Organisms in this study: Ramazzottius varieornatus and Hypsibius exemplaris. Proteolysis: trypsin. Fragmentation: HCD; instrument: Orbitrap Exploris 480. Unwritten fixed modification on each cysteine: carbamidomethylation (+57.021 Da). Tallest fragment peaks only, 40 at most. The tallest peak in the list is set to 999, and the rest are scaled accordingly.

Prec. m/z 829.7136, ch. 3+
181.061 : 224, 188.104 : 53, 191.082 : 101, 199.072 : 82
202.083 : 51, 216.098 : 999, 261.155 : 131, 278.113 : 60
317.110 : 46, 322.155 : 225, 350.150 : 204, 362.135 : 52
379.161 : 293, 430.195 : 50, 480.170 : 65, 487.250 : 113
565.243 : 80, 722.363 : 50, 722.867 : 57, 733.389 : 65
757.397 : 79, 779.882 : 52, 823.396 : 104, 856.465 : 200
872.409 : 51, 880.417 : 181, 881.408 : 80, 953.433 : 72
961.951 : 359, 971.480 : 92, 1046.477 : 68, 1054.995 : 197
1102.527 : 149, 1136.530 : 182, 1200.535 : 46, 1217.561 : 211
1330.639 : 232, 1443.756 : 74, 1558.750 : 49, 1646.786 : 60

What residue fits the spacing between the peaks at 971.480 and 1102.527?
The match is methionine (M): gap 131.047, residue mass 131.040.

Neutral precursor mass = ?
Neutral mass: 2486.119 Da; formula: (m/z − 1.00728) × 3.

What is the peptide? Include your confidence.
SQYWYNSDILDMDVRNPENK
Certainty: high

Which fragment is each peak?
188.104 = a2, 199.072 = b2-NH3, 202.083 = internal NS, 216.098 = b2, 261.155 = y2, 278.113 = internal YN, 317.110 = internal NSD, 322.155 = internal YW-CO, 350.150 = internal YW, 362.135 = b3-NH3, 379.161 = b3, 430.195 = internal NSDI, 480.170 = internal YNSD, 487.250 = y4, 565.243 = b4, 722.363 = y12++, 722.867 = y12++ M+1, 757.397 = y6, 779.882 = y13++, 823.396 = y14++, 856.465 = y7, 880.417 = y15++, 953.433 = y16-NH3++, 961.951 = y16++, 971.480 = y8, 1046.477 = y17-NH3++, 1054.995 = y17++, 1102.527 = y9, 1136.530 = y18++, 1200.535 = y19++, 1217.561 = y10, 1330.639 = y11, 1558.750 = y13

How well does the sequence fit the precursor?
The expected m/z is 829.7130, making the error +0.7 ppm.

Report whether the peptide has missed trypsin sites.
The enzyme failed to cut after R15, giving a count of 1.

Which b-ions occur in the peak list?
b2, b3 and b4.

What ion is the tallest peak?
m/z 216.098 is b2: the first 2 residues (SQ), charge 1+.